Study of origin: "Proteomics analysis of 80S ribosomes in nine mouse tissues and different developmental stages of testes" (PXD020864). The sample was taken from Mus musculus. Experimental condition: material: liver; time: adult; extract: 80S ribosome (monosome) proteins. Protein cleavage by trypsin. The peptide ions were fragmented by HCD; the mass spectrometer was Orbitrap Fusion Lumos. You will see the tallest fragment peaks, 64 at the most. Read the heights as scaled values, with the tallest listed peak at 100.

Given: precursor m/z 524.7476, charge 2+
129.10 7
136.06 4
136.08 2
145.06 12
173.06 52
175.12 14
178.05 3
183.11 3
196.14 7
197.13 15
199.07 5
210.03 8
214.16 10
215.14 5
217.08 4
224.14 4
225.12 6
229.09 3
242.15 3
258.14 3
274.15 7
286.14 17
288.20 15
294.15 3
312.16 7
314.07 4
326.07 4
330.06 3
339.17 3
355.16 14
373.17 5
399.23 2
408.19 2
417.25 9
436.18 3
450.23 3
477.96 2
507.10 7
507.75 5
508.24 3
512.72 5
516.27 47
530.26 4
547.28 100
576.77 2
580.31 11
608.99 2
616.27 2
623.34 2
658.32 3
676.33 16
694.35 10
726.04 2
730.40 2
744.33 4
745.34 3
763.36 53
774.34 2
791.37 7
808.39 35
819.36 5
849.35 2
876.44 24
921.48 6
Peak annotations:
  547.28 y(5)
  763.36 y(7)
  173.06 b(1)
  876.44 y(8)
  286.14 b(2)
  676.33 y(6)
  355.16 b(3)-H2O
  175.12 y(1)
  145.06 a(1)
  274.15 y(5)++
  373.17 b(3)
  199.07 internal SE-H2O
  217.08 internal SE
  530.26 y(5)-NH3
  450.23 y(4)
  745.34 y(7)-H2O
  258.14 a(2)
  658.32 y(6)-H2O
Call: [Carbamyl]-ELSEPSSTR, probability 90%
Calculated mass: 1047.4833 Da
Precursor error: -2.5 ppm
Matched intensity: 53%
Bond coverage: 6 of 8
Precursor neutral mass: 1047.481 Da